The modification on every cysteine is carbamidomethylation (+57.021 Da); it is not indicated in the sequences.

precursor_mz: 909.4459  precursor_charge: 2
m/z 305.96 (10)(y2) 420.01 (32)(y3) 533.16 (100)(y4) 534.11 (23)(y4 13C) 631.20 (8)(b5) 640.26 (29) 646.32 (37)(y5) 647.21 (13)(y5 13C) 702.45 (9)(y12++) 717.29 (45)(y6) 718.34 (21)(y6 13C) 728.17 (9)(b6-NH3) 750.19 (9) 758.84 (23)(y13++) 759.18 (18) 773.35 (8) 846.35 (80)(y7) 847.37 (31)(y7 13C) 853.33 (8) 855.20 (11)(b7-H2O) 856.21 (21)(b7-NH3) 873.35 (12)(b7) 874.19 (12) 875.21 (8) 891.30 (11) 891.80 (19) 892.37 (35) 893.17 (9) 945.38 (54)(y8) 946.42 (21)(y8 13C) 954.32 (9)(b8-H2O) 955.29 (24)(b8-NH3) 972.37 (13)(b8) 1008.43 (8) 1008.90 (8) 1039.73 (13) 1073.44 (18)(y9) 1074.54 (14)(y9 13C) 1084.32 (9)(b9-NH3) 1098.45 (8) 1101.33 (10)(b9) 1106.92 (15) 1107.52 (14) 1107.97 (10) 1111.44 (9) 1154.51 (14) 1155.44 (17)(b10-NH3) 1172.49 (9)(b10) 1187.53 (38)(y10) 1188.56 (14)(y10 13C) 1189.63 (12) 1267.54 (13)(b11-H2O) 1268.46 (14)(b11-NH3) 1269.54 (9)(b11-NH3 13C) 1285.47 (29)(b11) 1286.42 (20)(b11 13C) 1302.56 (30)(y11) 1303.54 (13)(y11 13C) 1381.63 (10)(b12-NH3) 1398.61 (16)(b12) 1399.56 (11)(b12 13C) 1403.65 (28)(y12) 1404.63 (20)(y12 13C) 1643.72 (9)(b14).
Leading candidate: WDLTDNQVEAILNMR
Posterior probability: 99%
Mods: none | Calculated monoisotopic mass: 1816.8778 Da | Bonds covered: 13 of 14 | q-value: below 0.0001 | Precursor neutral mass: 1816.877 Da | Stretches of unproven order: W1-D2

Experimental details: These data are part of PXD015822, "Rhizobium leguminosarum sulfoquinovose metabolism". Sample: Rhizobium cf. leguminosarum. The sample: material: whole cell lysate; treatment: sulfoquinovose. The protease used was trypsin. Measured on LTQ Orbitrap Elite (CID). Low-resolution MS/MS; allow 0.5 m/z on fragment masses.